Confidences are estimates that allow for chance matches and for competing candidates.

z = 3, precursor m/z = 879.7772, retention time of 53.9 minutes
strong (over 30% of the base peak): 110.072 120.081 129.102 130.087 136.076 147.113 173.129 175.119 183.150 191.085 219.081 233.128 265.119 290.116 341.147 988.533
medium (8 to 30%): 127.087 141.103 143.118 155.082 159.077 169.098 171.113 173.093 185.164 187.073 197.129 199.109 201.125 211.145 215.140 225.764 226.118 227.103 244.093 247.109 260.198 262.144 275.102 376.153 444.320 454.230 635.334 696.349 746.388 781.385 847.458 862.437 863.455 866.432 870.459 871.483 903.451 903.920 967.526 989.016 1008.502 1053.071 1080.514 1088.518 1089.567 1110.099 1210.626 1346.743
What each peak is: 147.113: y1+; 260.198: y2+; 444.320: y4+; 967.526: y18++; 1110.099: y21++; 219.081: b2+; 290.116: b3+; 129.102: y1-H2O+; 130.087: y1-NH3+; 155.082: b2-CH4SO+; 226.118: b3-CH4SO+; 191.085: a2+; 110.072: imm. H
Possible peptides:
  M[Oxidation]AAEDGINELGSSHTHLSDLVALIK (confidence 0.90)
Elemental formula: C112H185N31O40S
Theoretical neutral mass: 2636.3116 Da
Mass error: -0.7 ppm
Explained intensity: 31%
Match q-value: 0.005
Protein match: Glycosyltransferase (TaGTa, A0A9R1M2J0)
Protein's organism: Triticum aestivum

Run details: The origin of the sample is Triticum aestivum. Conditions of this sample: material: protoplasts; genotype: transient expression of TaSGT1-GFP; treatment: bait TaSGT1-GFP; time: 16 h after transfection; extract: immunoprecipitation eluate. The protein sample was treated with trypsin for digestion. Fragmentation | HCD.